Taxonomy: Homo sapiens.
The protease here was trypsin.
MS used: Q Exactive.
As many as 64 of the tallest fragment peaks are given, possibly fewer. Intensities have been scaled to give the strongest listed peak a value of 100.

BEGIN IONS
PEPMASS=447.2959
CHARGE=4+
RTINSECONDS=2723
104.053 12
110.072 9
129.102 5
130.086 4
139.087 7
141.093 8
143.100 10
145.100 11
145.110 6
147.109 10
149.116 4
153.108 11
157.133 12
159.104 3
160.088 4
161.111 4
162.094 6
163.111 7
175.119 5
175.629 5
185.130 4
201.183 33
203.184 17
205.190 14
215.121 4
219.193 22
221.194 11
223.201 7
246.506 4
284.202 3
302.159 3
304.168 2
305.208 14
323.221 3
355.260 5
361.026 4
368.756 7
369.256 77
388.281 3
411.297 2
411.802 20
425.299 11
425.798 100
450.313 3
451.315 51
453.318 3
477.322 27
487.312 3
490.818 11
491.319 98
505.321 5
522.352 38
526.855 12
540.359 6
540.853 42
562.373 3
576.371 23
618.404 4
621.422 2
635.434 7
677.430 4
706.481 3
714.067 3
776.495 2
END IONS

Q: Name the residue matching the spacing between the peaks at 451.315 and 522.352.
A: The residue matching the gap of 71.037 is alanine (A), residue mass 71.037.

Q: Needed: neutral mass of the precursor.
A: Multiplying (m/z − 1.00728) by 4 gives a neutral mass of 1785.154 Da.

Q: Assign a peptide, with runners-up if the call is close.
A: (itraq8)-K(itraq8)LMVALAK(itraq8) - 99%

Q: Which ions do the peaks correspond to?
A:
104.05 M immonium
305.21 tag ion
369.26 b1++
425.80 b2++
451.32 y1
491.32 b3++
505.32 y2-NH3
522.35 y2
540.85 b4++
576.37 b5++
618.40 y3-NH3
635.43 y3